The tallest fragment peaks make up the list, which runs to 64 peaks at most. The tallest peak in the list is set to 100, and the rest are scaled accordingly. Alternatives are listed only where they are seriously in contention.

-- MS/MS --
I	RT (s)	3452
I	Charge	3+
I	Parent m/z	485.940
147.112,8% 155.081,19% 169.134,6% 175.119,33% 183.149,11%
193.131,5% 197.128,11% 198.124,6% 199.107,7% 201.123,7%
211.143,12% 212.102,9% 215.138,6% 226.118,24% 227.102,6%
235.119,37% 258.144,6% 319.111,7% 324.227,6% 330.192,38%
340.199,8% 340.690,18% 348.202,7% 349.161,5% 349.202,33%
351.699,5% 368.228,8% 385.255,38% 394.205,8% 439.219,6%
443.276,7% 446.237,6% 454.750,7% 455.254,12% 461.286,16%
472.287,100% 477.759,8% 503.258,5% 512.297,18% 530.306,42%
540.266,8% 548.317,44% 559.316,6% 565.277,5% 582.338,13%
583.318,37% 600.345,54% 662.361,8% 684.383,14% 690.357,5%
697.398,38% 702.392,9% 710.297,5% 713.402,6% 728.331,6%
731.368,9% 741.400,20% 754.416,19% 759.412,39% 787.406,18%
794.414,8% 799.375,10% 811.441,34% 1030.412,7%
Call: HPLLSPGGPQSPLR
Chance of being right: 0.99
Competing matches: none close
PTMs: none
Theoretical neutral mass: 1454.7994 Da
Bond coverage: 11 of 13
Protein's organism: Rattus norvegicus
Stretches of unproven order: H1-P2, P12-L13
Peaks accounted for: [(155.081, "int PG"), (175.119, "y1"), (183.149, "int PL-CO"), (193.131, "y3++"), (198.124, "int PQ-CO"), (201.123, "int LS"), (211.143, "int PL"), (212.102, "int PGG"), (226.118, "int PQ"), (235.119, "b2"), (324.227, "int PLL"), (330.192, "b3-H2O"), (340.199, "y6-H2O++"), (340.690, "y6-NH3++"), (348.202, "b3"), (349.202, "y6++"), (351.699, "b7++"), (368.228, "y3-NH3"), (385.255, "y3"), (443.276, "b4-H2O"), (446.237, "y9-NH3++"), (454.750, "y9++"), (461.286, "b4"), (472.287, "y4"), (530.306, "b5-H2O"), (548.317, "b5"), (582.338, "y5-H2O"), (583.318, "y5-NH3"), (600.345, "y5"), (684.383, "b7-H2O"), (697.398, "y6"), (702.392, "b7"), (741.400, "b8-H2O"), (754.416, "y7"), (759.412, "b8"), (794.414, "y8-NH3"), (811.441, "y8")]

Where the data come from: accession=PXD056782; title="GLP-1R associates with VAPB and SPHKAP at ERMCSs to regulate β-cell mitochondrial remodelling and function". The sample derives from Rattus norvegicus. Recorded for this sample: material: beta cell line (insulinoma cells); extract: anti-FLAG co-immunoprecipitate, on-bead tryptic digest. Enzyme: trypsin. Spectra were acquired by HCD fragmentation; the instrument was Q Exactive.